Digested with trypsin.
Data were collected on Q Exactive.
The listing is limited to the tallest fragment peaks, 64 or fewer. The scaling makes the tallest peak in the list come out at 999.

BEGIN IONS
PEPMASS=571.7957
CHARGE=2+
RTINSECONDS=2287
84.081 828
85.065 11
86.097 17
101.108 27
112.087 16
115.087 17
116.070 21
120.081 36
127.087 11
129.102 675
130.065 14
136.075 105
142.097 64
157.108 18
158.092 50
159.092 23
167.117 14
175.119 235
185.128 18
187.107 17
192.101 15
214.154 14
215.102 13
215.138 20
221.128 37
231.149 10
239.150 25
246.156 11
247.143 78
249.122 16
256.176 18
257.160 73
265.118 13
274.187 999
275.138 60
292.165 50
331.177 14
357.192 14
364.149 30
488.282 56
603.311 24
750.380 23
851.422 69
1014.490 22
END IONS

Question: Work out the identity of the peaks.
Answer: {"84.08": "immonium K-NH3", "101.11": "a1", "112.09": "immonium R-NH3", "120.08": "immonium F", "136.08": "immonium Y", "157.11": "y1-H2O", "158.09": "y1-NH3", "175.12": "y1", "187.11": "internal DV-CO", "215.10": "internal DV", "221.13": "internal TF-CO", "249.12": "internal TF", "256.18": "y2-H2O", "257.16": "y2-NH3", "265.12": "internal YT", "274.19": "y2", "275.14": "b2-NH3", "292.17": "b2", "364.15": "internal TFD", "488.28": "y4", "603.31": "y5", "750.38": "y6", "851.42": "y7", "1014.49": "y8"}

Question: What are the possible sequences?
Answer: KYTFDVDVR (99%)

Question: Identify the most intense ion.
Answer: Peak at m/z 274.187, assigned y2: the last 2 residues (VR), charge 1+.

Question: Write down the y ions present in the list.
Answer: y1, y2, y4, y5, y6, y7 and y8.

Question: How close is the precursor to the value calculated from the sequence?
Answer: +0.1 ppm, based on a calculated m/z of 571.7957.

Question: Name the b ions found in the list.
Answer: b2.